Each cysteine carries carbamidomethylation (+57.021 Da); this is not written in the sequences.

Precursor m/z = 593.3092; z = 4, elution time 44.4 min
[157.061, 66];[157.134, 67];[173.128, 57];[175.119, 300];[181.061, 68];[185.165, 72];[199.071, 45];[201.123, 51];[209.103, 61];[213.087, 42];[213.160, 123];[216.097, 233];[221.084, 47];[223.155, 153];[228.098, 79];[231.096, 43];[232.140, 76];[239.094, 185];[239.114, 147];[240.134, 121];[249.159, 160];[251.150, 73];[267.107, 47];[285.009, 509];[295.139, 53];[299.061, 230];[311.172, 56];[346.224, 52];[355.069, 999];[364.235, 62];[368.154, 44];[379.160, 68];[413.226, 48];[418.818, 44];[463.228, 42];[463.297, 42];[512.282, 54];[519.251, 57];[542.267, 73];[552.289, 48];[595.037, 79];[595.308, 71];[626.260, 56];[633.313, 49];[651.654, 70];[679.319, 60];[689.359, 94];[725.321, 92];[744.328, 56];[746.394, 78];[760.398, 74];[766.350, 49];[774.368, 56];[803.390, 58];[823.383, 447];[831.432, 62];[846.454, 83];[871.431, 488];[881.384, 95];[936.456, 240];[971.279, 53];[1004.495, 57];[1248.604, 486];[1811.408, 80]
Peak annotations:
175.119 → y1+ +R
413.226 → y3+ +TH
542.267 → y4+ +E
679.319 → y5+ +H
766.350 → y6+ +S
823.383 → y7+ +G
936.456 → y8+ +L
1248.604 → y11+ +PSQ
846.454 → b17++
157.061 → b2-H2O+
228.098 → b3-H2O+
368.154 → internal HTE
Shortlist:
- SSALVAHTELLPSQLGSHETHR 90%
Modifications: none; Chemical formula: C101H164N32O34; Monoisotopic mass: 2369.2088 Da; Mass error: -0.5 ppm; Explained intensity: 25%; Bond coverage: 8 of 21; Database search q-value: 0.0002; Neutral mass: 2369.208 Da; Order not shown by the fragments: S1-L11, P12-Q14, T20-H21

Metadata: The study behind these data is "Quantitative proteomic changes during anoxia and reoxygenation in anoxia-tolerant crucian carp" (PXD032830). Conditions of this sample: organism: Carassius carassius. Proteins were subjected to digestion with trypsin. Data were collected on Q Exactive.